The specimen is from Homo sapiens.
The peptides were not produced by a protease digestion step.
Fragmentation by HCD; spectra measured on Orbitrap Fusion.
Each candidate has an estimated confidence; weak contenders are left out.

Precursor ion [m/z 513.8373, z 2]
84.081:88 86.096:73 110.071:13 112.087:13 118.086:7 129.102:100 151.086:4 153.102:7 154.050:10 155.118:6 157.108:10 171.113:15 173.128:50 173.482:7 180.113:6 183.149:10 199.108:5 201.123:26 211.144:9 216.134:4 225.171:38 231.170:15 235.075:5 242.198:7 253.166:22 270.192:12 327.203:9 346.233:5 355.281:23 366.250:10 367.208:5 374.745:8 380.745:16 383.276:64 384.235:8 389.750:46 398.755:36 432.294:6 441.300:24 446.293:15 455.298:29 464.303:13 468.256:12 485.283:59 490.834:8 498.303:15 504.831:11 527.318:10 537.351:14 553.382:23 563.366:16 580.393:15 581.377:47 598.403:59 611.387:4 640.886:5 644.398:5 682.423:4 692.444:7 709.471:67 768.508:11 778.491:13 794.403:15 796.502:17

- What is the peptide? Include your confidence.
  RLLPTKSLV
Certainty: 0.99
Alternative assignments: nothing close

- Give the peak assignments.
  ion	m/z
K-NH3 immonium	84.08
L/I immonium	86.10
R-NH3 immonium	112.09
y1	118.09
PT-CO internal	171.11
SL-CO internal	173.13
LP-CO internal	183.15
PT internal	199.11
SL internal	201.12
LP internal	211.14
KS internal	216.13
y2	231.17
a2	242.20
b2-NH3	253.17
b2	270.19
PTK internal	327.20
b6-H2O 2+	346.23
a3	355.28
b3-NH3	366.25
b3	383.28
b7-H2O 2+	389.75
b7 2+	398.76
y4	446.29
b8 2+	455.30
precursor-H2O 2+	504.83
PTKSL internal	527.32
a5	553.38
b5-H2O	563.37
b5	581.38
y6	644.40
b6-NH3	692.44
b6	709.47
a7	768.51
b7-H2O	778.49
b7	796.50

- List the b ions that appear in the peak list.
  b2, b3, b5, b6, b7 and b8.

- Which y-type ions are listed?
  y1, y2, y4 and y6.